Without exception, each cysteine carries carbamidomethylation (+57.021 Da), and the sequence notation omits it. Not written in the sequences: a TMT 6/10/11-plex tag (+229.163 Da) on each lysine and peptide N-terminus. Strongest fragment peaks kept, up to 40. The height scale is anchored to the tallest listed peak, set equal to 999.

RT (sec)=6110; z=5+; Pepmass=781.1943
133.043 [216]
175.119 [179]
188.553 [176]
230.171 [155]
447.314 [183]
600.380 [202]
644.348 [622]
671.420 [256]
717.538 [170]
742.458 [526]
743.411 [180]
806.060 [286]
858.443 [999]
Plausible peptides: {"LADDVDLEQVANETHGHVGADLAALCSEAALQAIR": "60%", "another sequence or form": "40%"}
Ions assigned:
  175.119 y1
  600.380 y5
  671.420 y6
  742.458 y7
  644.348 b4
  743.411 b5
  858.443 b6
  806.060 b21^3+
  133.043 immonium C(cam)
  230.171 intact tag

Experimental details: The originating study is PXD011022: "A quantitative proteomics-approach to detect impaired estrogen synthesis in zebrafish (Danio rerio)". The sample analysed here came from Danio rerio. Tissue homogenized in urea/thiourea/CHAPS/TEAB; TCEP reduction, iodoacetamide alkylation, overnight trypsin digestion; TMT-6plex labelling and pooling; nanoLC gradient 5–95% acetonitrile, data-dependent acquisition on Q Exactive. Recorded for this sample: material: testis; time: 21 days exposure. The protease used was trypsin. Note that the instrument was Q Exactive.